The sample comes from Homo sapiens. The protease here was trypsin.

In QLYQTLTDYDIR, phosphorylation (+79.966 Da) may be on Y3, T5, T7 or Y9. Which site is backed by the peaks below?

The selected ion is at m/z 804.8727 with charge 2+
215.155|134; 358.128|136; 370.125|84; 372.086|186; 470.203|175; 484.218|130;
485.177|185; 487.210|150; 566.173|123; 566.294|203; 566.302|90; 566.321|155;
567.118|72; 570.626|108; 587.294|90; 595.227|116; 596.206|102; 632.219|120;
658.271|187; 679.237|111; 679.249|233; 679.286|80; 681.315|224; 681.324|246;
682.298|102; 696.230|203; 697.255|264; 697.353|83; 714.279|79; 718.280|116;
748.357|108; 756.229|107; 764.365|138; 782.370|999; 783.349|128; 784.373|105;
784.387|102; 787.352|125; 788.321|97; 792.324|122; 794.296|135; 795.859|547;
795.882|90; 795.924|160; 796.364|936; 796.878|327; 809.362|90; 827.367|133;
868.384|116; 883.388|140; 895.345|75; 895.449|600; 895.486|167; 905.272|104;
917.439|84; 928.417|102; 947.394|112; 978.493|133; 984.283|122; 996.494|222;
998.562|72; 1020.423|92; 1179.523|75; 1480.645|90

The location is Y3: QLY[Phospho]QTLTDYDIR. Judged by b3 at 485.177 and y8 at 996.494, the fit is to Y3 and not to T5. Y3, not T7, is consistent with y6 at 782.370, y7 at 895.449 and y8 at 996.494. y5 at 681.324, y6 at 782.370 and y7 at 895.449: consistent with Y3, not with Y9.

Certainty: near certain, 99%
Marked peaks: [(782.370, "y6"), (796.364, "prec-NH3++"), (895.449, "y7"), (795.859, "prec-H2O++"), (697.255, "b5-NH3"), (681.324, "y5"), (996.494, "y8"), (566.294, "y4"), (485.177, "b3"), (764.365, "y6-H2O"), (827.367, "b6"), (978.493, "y8-H2O"), (595.227, "b4-H2O"), (596.206, "b4-NH3"), (928.417, "b7"), (809.362, "b6-H2O"), (1480.645, "y11"), (714.279, "b5")]